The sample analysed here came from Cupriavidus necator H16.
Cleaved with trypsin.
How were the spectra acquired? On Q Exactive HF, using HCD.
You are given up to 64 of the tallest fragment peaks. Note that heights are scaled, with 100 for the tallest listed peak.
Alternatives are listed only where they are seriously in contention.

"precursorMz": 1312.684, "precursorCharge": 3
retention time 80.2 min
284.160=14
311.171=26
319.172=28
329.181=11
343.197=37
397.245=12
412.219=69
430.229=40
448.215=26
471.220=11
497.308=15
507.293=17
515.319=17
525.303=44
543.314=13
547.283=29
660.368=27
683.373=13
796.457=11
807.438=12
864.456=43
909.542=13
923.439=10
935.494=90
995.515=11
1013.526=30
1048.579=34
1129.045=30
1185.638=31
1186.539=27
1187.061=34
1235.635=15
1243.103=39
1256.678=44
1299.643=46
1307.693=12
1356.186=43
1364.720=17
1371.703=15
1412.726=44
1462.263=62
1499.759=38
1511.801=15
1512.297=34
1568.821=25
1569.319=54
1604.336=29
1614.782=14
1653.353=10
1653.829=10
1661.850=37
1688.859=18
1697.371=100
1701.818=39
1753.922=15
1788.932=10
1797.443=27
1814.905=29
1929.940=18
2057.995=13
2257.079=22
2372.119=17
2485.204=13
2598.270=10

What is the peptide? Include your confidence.
TLQSIADANVVILLLDAQQDISDQDAHIAGFIVESGR [99%]

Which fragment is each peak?
1697.37: y32²⁺
935.49: y9
412.22: b4-H2O
1462.26: y27²⁺
1569.32: y29²⁺ 13C
1299.64: y24²⁺
1256.68: y12
1412.73: y26²⁺
525.30: b5-H2O
864.46: y8
1356.19: y25²⁺
430.23: b4
1243.10: y23²⁺
1701.82: y16
1499.76: y14
1661.85: y31²⁺
343.20: b3
1048.58: y10
1512.30: y28²⁺ 13C
1185.64: y11
1013.53: b10
1129.05: y21²⁺
1814.91: y17
1604.34: y30²⁺
547.28: y5
319.17: y3
1797.44: y34²⁺
660.37: y6
311.17: LQS-H2O internal
448.22: y4
1568.82: y29²⁺
2257.08: y21
1929.94: y18
1688.86: y32-NH3²⁺
515.32: a5
2372.12: y22
1371.70: y13
1511.80: y28²⁺
1753.92: y33²⁺
1614.78: y15
543.31: b5
2485.20: y23
2058.00: y19
807.44: y7
329.18: LQS internal
995.52: b10-H2O
2598.27: y24